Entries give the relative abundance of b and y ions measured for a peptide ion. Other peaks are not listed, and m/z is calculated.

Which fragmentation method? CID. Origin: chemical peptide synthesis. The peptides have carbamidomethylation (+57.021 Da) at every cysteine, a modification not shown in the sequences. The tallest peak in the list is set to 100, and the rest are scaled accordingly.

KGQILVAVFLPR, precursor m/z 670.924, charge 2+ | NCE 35
272.172, 17.0 y2
314.182, 8.0 b3
320.213, 3.0 b6²⁺
351.719, 4.0 y6²⁺
385.256, 17.0 y3
401.253, 2.0 y7²⁺
405.266, 3.0 b8²⁺
427.266, 21.0 b4
457.795, 10.0 y8²⁺
478.800, 7.0 b9²⁺
514.337, 10.0 y9²⁺
532.324, 72.0 y4
535.342, 36.0 b10²⁺
540.350, 82.0 b5
578.366, 15.0 y10²⁺
583.868, 23.0 b11²⁺
606.877, 34.0 y11²⁺
631.393, 59.0 y5
639.419, 98.0 b6
702.430, 100.0 y6
710.456, 28.0 b7
801.498, 93.0 y7
809.524, 22.0 b8
914.582, 97.0 y8
956.593, 17.0 b9
1027.666, 35.0 y9
1069.677, 20.0 b10
1155.725, 10.0 y10
1166.730, 11.0 b11
1212.746, 59.0 y11

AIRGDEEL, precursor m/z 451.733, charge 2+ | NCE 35
132.102, 9.0 y1
185.128, 3.0 b2
261.145, 4.0 y2
321.664, 3.0 b6²⁺
341.230, 5.0 b3
386.185, 73.0 b7²⁺
390.187, 1.0 y3
398.251, 1.0 b4
416.214, 2.0 y7²⁺
513.278, 8.0 b5
562.235, 1.0 y5
642.321, 26.0 b6
718.337, 7.0 y6
771.363, 100.0 b7

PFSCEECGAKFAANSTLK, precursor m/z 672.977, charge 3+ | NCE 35
245.128, 8.0 b2
332.160, 2.0 b3
361.245, 2.0 y3
426.235, 1.0 y8²⁺
490.282, 3.0 y9²⁺
492.191, 1.0 b4
525.801, 2.0 y10²⁺
554.311, 7.0 y11²⁺
562.320, 1.0 y5
621.234, 3.0 b5
633.357, 6.0 y6
634.327, 10.0 y12²⁺
657.268, 6.0 b11²⁺
692.787, 2.0 b12²⁺
698.848, 7.0 y13²⁺
704.394, 11.0 y7
728.305, 4.0 b13²⁺
750.276, 4.0 b6
763.369, 3.0 y14²⁺
785.327, 2.0 b14²⁺
828.843, 1.0 b15²⁺
843.385, 13.0 y15²⁺
851.462, 14.0 y8
879.367, 3.0 b16²⁺
886.901, 100.0 y16²⁺
960.435, 33.0 y17²⁺
979.557, 2.0 y9
1038.366, 4.0 b9
1107.616, 3.0 y11
1166.460, 4.0 b10

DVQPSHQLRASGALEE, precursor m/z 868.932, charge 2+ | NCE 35
277.103, 1.0 y2
343.161, 5.0 b3
390.187, 2.0 y3
440.214, 1.0 b4
461.224, 1.0 y4
518.246, 3.0 y5
566.797, 1.0 b10²⁺
605.278, 2.0 y6
605.812, 10.0 y11²⁺
610.313, 6.0 b11²⁺
638.823, 9.0 b12²⁺
649.328, 2.0 y12²⁺
664.305, 5.0 b6
674.342, 42.0 b13²⁺
676.315, 4.0 y7
697.855, 79.0 y13²⁺
730.884, 45.0 b14²⁺
761.884, 4.0 y14²⁺
792.363, 10.0 b7
795.405, 100.0 b15²⁺
811.418, 53.0 y15²⁺
832.416, 18.0 y8
905.448, 10.0 b8
945.500, 17.0 y9
1061.549, 8.0 b9
1073.559, 15.0 y10
1132.586, 9.0 b10
1210.617, 11.0 y11
1219.618, 6.0 b11
1276.639, 2.0 b12
1297.650, 6.0 y12
1347.676, 5.0 b13
1394.702, 53.0 y13
1460.760, 3.0 b14

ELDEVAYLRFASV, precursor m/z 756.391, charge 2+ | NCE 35
243.134, 6.0 b2
276.155, 2.0 y3
358.161, 4.0 b3
423.224, 16.0 y4
428.240, 1.0 y7²⁺
463.758, 3.0 y8²⁺
487.203, 10.0 b4
513.293, 3.0 y9²⁺
545.282, 11.0 b9²⁺
577.814, 3.0 y10²⁺
579.325, 72.0 y5
586.272, 20.0 b5
618.817, 13.0 b10²⁺
635.327, 2.0 y11²⁺
654.335, 73.0 b11²⁺
657.309, 27.0 b6
692.409, 55.0 y6
697.851, 100.0 b12²⁺
820.372, 25.0 b7
855.472, 62.0 y7
926.509, 76.0 y8
933.456, 37.0 b8
1025.578, 16.0 y9
1089.557, 55.0 b9
1154.620, 5.0 y10
1236.626, 17.0 b10
1269.647, 8.0 y11
1307.663, 70.0 b11
1394.695, 1.0 b12

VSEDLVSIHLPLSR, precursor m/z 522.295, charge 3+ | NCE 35
187.108, 9.0 b2
361.719, 3.0 y6²⁺
418.261, 4.0 y7²⁺
431.177, 3.0 b4
461.777, 28.0 y8²⁺
472.288, 10.0 y4
490.756, 4.0 b9²⁺
511.311, 15.0 y9²⁺
544.261, 3.0 b5
547.298, 2.0 b10²⁺
567.853, 10.0 y10²⁺
585.372, 3.0 y5
595.824, 2.0 b11²⁺
625.367, 22.0 y11²⁺
643.330, 3.0 b6
689.888, 70.0 y12²⁺
722.431, 3.0 y6
733.404, 100.0 y13²⁺
922.547, 1.0 y8